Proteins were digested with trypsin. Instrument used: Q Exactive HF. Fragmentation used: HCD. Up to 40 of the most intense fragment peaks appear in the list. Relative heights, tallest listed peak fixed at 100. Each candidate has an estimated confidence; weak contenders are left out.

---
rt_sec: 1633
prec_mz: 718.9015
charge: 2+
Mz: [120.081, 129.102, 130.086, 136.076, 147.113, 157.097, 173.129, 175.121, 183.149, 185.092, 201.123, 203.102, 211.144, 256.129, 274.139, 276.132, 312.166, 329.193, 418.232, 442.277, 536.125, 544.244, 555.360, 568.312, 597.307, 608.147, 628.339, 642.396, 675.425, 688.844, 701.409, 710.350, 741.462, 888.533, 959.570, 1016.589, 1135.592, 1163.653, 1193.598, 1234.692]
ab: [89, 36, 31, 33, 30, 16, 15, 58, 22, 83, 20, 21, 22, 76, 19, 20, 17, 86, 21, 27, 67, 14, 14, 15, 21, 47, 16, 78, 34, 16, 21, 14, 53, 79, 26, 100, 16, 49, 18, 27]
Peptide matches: {"TTAFGAFVSLLPGR": "99%"}
PTMs: none
Mass error: +4.2 ppm
Cleavages seen: 11 of 13
Fragment ions: 120.081 [imm(F)], 173.129 [int(SL-CO)], 175.121 [y1], 183.149 [int(LP-CO)], 185.092 [b2-H2O], 201.123 [int(SL)], 203.102 [b2], 211.144 [int(LP)], 256.129 [b3-H2O], 274.139 [b3], 276.132 [int(AFG)], 312.166 [y3-NH3], 329.193 [y3], 442.277 [y4], 555.360 [y5], 642.396 [y6], 741.462 [y7], 888.533 [y8], 959.570 [y9], 1016.589 [y10], 1163.653 [y11], 1234.692 [y12]